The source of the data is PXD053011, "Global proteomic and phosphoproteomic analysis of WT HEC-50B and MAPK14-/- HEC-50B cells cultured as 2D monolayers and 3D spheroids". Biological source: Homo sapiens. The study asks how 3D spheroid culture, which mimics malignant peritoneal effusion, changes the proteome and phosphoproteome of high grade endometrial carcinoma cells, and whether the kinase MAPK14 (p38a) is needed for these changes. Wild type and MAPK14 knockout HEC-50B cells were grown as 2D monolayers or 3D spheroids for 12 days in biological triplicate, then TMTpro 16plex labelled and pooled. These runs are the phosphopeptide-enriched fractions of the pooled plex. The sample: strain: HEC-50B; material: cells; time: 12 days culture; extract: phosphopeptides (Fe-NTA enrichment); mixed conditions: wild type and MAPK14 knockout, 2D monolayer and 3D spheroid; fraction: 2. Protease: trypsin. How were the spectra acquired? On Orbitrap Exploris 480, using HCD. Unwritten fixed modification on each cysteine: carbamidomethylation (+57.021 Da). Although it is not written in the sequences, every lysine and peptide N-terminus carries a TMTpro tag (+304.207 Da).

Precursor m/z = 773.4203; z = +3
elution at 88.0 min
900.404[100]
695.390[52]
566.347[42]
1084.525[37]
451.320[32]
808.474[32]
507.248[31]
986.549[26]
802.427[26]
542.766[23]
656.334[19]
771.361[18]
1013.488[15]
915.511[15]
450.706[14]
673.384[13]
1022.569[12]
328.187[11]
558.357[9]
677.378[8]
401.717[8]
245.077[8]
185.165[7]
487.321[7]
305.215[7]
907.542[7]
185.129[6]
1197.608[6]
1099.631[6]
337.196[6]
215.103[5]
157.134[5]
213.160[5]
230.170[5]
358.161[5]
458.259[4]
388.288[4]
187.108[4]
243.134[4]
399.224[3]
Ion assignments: 451.320: y1 +K, 566.347: y2 +D, 695.390: y3 +E, 808.474: y4 +L, 907.542: y5 +V, 1022.569: y6 +D, 656.334: b3 +S(+79.97)LA, 771.361: b4 +D, 900.404: b5 +E, 1013.488: b6 +L, 1084.525: b7 +A, 1197.608: b8 +L, 677.378: y3-18, 487.321: b2-98, 558.357: b3-98, 673.384: b4-98, 802.427: b5-98, 915.511: b6-98, 986.549: b7-98, 1099.631: b8-98, 157.134: internal-LA-28, 185.129: internal-LA, 185.165: internal-LV-28, 187.108: internal-VD-28, 213.160: internal-LV, 215.103: internal-VD, 243.134: internal-EL, 245.077: internal-DE, 328.187: internal-LVD, 358.161: internal-DEL, 399.224: internal-ALVD, 305.215: whole tag
Possible identities:
- S(+79.97)LADELALVDVLEDK | 0.99
Mods: phosphorylation on S1
Intensity explained: 85%
Backbone bonds with an ion: 12 of 14
From protein: L-lactate dehydrogenase B chain (LDHB, P07195)
Protein's organism: Homo sapiens
Order taken from the database: S1-A3